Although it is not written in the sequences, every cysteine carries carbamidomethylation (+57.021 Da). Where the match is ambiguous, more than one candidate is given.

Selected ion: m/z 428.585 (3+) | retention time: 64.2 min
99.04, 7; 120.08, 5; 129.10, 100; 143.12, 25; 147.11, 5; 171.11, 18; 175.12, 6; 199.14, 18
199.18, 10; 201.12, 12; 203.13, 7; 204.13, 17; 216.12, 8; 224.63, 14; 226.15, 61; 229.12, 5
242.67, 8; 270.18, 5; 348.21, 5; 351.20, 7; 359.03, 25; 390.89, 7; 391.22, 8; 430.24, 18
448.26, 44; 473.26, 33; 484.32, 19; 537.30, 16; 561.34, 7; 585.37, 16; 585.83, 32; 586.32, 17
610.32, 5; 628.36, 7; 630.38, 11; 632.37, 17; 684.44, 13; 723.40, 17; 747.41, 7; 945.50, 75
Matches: {"IPKPTGELPFGK": "firm, 99%"}
Molecular formula: C61H98N14O16 | Theoretical neutral mass: 1282.7285 Da | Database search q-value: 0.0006 | From protein: Branched-chain-amino-acid aminotransferase (WBGene00109249, A0A2A6BJN8) | Protein's organism: Pristionchus pacificus | Order not shown by the fragments: P4-T5, G6-E7
Annotated peaks:
m/z 120.08: Imm-F
m/z 129.10: y1-H2O+
m/z 147.11: y1+
m/z 204.13: y2+
m/z 224.63: y4++
m/z 351.20: y3+
m/z 390.89: y11+++
m/z 391.22: y11+++ isotope
m/z 430.24: y4-H2O+
m/z 448.26: y4+
m/z 473.26: y9++
m/z 537.30: y10++
m/z 561.34: y5+
m/z 585.83: y11++
m/z 610.32: internal-PKPTGE
m/z 723.40: b7+
m/z 747.41: y7+
m/z 945.50: y9+

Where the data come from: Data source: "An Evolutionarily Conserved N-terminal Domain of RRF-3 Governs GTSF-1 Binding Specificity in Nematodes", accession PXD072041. Organisms in this study: Caenorhabditis briggsae and Pristionchus pacificus. Sample conditions: material: whole animals (gravid adults); genotype: wild type; treatment: IgG control (rabbit IgG); time: adult; extract: immunoprecipitation. Protein cleavage by trypsin. Acquired on Q Exactive Plus with HCD.